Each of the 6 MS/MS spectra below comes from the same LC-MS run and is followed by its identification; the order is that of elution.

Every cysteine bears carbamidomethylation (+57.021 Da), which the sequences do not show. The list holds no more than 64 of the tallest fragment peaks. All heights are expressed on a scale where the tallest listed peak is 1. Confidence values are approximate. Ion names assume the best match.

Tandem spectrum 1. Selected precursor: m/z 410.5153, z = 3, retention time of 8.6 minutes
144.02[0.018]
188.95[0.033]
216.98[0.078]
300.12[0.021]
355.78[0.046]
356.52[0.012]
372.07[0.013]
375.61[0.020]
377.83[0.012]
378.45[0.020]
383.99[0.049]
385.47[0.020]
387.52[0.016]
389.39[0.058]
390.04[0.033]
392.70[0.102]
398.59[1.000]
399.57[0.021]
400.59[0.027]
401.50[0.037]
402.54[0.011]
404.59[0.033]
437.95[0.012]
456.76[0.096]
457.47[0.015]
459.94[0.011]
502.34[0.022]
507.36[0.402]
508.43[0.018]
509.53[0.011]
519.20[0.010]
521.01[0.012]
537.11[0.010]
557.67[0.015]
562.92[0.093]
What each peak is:
- 355.78: y5 2+
- 456.76: y7 2+ +SD
- 507.36: y8 2+ +T
- 216.98: b2 +DT
- 300.12: b3-H2O
- 188.95: a2
Proposed peptides: {"DTTSDYDREK": "90%"}
Mods: none; Source protein: Chaperonin GroEL (groEL, B2UKV8); Neutral mass: 1228.524 Da; Stretches of unproven order: D1-T2, S4-D5, Y6-K10

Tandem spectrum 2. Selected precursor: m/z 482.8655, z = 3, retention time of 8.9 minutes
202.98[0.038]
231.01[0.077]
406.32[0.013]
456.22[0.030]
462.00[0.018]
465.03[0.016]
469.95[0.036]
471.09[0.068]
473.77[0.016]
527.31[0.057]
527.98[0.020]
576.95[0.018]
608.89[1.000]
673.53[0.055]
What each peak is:
- 469.95: y7 2+
- 527.31: y8 2+ +D
- 608.89: y9 2+ +Y
- 673.53: y10 2+ +E
- 231.01: b2 +TE
- 202.98: a2
Proposed peptides: {"TEYDM(ox)SEDERR": "90%"}
Mods: oxidation on M5; Source protein: CTP synthase (pyrG, B2ULX0); Neutral mass: 1445.575 Da; Stretches of unproven order: M5-R11

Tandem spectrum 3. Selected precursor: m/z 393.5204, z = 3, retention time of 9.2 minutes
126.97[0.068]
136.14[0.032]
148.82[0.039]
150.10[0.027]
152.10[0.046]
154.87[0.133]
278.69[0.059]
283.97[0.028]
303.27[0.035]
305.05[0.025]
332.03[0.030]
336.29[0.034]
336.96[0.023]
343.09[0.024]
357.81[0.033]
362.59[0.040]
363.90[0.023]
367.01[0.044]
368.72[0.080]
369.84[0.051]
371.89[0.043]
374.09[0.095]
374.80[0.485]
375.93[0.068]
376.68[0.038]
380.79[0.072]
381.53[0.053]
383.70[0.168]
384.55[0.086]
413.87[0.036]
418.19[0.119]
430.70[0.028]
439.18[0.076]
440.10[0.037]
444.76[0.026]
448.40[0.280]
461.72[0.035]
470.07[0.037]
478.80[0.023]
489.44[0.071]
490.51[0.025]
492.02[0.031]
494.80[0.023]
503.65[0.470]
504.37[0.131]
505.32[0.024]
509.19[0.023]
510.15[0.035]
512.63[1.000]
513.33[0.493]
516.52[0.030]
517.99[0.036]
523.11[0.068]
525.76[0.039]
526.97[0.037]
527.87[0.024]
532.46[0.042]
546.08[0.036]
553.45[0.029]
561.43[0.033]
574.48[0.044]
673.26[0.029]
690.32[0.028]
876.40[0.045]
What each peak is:
- 303.27: y2 +RK
- 418.19: y3 +D
- 383.70: y6 2+ +NYA
- 448.40: y7 2+ +E
- 512.63: y8 2+ +E
- 561.43: y9 2+ +P
- 374.80: y9 3+
- 154.87: b2 +GP
- 690.32: b6
- 876.40: b8 +AD
- 503.65: y8-H2O 2+
- 368.72: y9-H2O 3+
- 136.14: imm(Y)
Proposed peptides: {"GPEENYADRK": "99%"}
Mods: none; Source protein: beta-galactosidase (Amuc_0824, B2UQC2); Neutral mass: 1177.539 Da; Stretches of unproven order: N5-Y6, R9-K10

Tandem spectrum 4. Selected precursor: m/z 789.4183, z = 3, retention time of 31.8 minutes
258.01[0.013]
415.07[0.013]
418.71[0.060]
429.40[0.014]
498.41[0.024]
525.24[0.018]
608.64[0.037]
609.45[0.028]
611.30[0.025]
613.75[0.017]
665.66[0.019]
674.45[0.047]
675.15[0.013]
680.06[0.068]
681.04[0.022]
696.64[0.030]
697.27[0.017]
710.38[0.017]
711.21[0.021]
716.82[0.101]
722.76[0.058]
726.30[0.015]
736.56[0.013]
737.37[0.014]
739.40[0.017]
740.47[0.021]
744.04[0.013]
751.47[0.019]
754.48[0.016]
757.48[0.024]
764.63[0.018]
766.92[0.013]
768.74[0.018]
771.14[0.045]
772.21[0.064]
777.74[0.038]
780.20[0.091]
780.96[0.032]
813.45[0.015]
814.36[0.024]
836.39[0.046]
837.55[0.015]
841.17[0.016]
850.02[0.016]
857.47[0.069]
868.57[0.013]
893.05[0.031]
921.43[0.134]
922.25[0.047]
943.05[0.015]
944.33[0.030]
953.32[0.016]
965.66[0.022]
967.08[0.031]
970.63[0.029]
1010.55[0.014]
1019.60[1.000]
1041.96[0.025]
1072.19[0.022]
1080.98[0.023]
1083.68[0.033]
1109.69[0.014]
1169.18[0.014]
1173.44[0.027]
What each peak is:
- 836.39: y8
- 418.71: y8 2+
- 857.47: y16 2+
- 893.05: y17 2+ +A
- 921.43: y18 2+ +G
- 1019.60: y20 2+ +PV
- 1083.68: y21 2+ +Q
- 740.47: b8
- 716.82: y21-H2O 3+
- 837.55: y8 13C
Proposed peptides: {"LSQPVGASAGCIFKNPPEIPAGR": "99%"}
Mods: only the fixed ones; Source protein: Multifunctional fusion protein (murB, B2UPW2); Neutral mass: 2365.233 Da; Stretches of unproven order: L1-S2, P4-V5, A9-N15, P16-R23

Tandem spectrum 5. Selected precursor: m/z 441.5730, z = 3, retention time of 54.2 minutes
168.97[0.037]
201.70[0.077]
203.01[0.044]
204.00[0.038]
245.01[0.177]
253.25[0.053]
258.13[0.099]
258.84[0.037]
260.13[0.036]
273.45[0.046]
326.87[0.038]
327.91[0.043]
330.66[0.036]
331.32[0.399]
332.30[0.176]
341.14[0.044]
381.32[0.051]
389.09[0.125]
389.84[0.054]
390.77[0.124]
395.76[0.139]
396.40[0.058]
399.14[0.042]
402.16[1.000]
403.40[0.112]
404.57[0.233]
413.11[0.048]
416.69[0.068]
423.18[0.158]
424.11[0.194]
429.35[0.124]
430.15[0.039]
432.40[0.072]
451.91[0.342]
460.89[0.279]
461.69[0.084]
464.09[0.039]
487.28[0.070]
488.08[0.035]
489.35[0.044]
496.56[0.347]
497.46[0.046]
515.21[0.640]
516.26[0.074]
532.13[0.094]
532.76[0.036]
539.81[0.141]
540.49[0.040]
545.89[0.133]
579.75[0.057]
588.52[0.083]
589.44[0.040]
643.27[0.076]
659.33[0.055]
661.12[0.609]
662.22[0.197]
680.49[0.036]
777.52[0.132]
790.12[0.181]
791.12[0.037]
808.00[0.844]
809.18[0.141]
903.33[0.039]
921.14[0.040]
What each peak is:
- 260.13: y2 +LK
- 402.16: y4 +AA
- 515.21: y5 +L
- 258.13: y5 2+
- 777.52: y7 +DF
- 489.35: y9 2+ +AE
- 539.81: y10 2+ +T
- 245.01: b2 +LM
- 545.89: b5 +TAE
- 661.12: b6 +D
- 808.00: b7 +F
- 404.57: b7 2+
- 460.89: b8 2+ +L
- 496.56: b9 2+ +A
- 532.13: b10 2+ +A
- 588.52: b11 2+ +L
- 399.14: b4-H2O
- 790.12: b7-H2O
- 395.76: b7-H2O 2+
- 903.33: b8-H2O
- 331.32: b6 2+ or y3
- 389.09: y7 2+ or a4
- 516.26: y5 13C
- 791.12: b7-H2O 13C
- 809.18: b7 13C
Proposed peptides: {"LMTAEDFLAALK": "99%"}
Mods: none; Source protein: DNA-directed RNA polymerase subunit beta (rpoB, B2UQY2); Neutral mass: 1321.697 Da; Stretches of unproven order: L1-M2, A4-E5

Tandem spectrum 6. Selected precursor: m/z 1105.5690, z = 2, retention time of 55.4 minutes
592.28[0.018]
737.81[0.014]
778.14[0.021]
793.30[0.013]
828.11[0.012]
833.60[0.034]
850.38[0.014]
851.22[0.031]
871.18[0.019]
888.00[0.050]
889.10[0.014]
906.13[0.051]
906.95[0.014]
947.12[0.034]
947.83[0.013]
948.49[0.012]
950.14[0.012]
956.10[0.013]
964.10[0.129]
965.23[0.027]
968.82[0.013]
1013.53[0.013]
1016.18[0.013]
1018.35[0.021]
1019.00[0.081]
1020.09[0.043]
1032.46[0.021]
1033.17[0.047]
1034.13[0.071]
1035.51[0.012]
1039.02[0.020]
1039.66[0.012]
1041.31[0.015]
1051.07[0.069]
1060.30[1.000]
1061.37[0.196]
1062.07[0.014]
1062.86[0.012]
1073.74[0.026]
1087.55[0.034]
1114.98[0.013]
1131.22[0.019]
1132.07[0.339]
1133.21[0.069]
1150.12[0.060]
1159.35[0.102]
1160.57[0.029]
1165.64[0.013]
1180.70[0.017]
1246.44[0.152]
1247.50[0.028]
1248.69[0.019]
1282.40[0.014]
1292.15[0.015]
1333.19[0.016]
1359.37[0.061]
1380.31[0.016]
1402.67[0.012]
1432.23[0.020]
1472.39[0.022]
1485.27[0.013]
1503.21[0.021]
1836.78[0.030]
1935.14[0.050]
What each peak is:
- 778.14: y7
- 906.13: y8 +Q
- 1060.30: y10 +PG
- 1159.35: y11 +V
- 1246.44: y12 +S
- 1359.37: y13 +L
- 1472.39: y14 +L
- 851.22: b7
- 964.10: b8 +L
- 1836.78: b17
- 947.12: b8-NH3
- 1033.17: b9-H2O
- 1034.13: b9-NH3
- 906.95: y8 13C
- 965.23: b8 13C
- 1061.37: y10 13C
Proposed peptides: {"NFFDTLLLSVPGQADAM(ox)VQK": "99%"}
Mods: oxidation on M17; Source protein: Glycine dehydrogenase (decarboxylating) (gcvP, B2UNH4); Neutral mass: 2209.123 Da; Stretches of unproven order: N1-L6, P11-G12, A14-M17, V18-K20

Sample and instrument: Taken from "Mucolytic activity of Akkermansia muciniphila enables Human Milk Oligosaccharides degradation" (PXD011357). Source species: Akkermansia muciniphila ATCC BAA-835. The study asks whether Akkermansia muciniphila can grow on human milk and degrade human milk oligosaccharides using its mucin-degrading enzymes. Label-free proteomics compared cells grown in basal medium with purified mucin (15 h) against cells grown with 10% human milk (48 h), with 4 biological replicates each and each gel lane cut into three slices. Proteins were digested with trypsin. Recorded with CID fragmentation (instrument: LTQ Orbitrap). Fragment tolerance: 0.5 m/z.